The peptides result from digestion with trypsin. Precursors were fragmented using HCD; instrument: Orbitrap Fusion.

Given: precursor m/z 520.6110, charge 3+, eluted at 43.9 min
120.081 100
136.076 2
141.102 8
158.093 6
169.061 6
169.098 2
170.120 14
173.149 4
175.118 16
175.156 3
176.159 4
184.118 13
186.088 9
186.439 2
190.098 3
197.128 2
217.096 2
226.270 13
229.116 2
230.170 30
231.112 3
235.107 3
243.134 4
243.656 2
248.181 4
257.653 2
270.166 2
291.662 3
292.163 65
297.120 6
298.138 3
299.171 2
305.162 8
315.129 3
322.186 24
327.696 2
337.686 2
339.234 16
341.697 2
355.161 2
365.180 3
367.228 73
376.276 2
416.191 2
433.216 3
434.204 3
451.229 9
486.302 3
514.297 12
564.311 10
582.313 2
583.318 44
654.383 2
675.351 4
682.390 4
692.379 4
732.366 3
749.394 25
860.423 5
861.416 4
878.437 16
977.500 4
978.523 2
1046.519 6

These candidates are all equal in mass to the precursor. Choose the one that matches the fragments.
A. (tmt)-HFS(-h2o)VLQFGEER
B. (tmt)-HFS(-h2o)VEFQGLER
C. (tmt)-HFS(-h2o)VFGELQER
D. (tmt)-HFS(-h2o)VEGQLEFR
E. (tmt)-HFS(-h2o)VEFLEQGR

D, i.e. (tmt)-HFS(-h2o)VEGQLEFR. b and y ions with a match: 13 for A, 13 for B, 12 for C, 17 for D and 13 for E.

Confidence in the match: 90%
Annotation: Imm-F (120.081) | b1 (367.228) | b3++ (292.163) | b3 (583.318) | intact tag (230.170) | y6 (749.394) | y2 (322.186) | y7 (878.437) | y1 (175.118) | a1 (339.234) | b1++ (184.118) | b2 (514.297) | y4 (564.311) | int(GQ) (186.088) | y3 (451.229) | int(S(-h2o)V-CO) (141.102) | y2-NH3 (305.162) | y1-NH3 (158.093) | int(EGQ-H2O) (297.120) | y9 (1046.519) | y7-H2O (860.423) | b4 (682.390) | y5-NH3 (675.351) | y7-NH3 (861.416) | int(LE) (243.134) | y8 (977.500) | y5 (692.379) | a2 (486.302) | y6-NH3 (732.366) | int(EGQ) (315.129) | int(S(-h2o)VE) (298.138) | y3-H2O (433.216) | y3-NH3 (434.204) | int(S(-h2o)V) (169.098) | int(FS(-h2o)) (217.096) | int(GQL) (299.171) | b4++ (341.697) | b2++ (257.653) | int(VE) (229.116) | y5-H2O++ (337.686) | int(S(-h2o)VEG) (355.161)